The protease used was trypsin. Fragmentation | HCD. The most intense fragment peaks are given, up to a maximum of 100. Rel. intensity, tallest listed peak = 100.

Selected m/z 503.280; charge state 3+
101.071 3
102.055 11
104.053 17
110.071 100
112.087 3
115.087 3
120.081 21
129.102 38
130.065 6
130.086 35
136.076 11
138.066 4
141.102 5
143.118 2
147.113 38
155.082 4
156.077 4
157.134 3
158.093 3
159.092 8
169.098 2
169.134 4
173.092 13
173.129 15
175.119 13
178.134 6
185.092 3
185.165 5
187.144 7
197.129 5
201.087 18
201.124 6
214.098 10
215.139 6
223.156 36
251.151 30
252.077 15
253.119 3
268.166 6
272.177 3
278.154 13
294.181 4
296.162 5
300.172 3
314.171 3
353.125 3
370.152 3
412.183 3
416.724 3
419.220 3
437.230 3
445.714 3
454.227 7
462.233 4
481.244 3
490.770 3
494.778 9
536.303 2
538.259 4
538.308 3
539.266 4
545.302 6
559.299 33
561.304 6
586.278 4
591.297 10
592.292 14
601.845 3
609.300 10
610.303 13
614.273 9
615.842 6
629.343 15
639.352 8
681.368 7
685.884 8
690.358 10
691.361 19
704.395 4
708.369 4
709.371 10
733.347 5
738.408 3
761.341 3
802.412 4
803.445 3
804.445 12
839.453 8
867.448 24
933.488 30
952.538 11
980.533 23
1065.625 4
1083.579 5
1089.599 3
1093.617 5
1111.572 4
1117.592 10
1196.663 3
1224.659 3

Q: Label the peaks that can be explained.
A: imm. Q 101.071, imm. E 102.055, imm. M 104.053, imm. H 110.071, imm. R-NH3 112.087, y1-H2O 129.102, y1-NH3 130.086, y1 147.113, imm. W 159.092, a2 223.156, b2 251.151, y2 278.154, int(PGQE) 412.183, b3-H2O 419.220, b3 437.230, b8^2 494.778, y9^2 536.303, b9^2 559.299, b10^2 615.842, y10^2 629.343, b11^2 681.368, y11^2 685.884, y7 802.412, a9 1089.599, b9 1117.592

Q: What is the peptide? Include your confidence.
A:
- HLWLRPGQEIMK (99%)

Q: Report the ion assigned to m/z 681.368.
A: The identity of the m/z 681.368 peak is b11^2: the first 11 residues (HLWLRPGQEIM), charge 2+.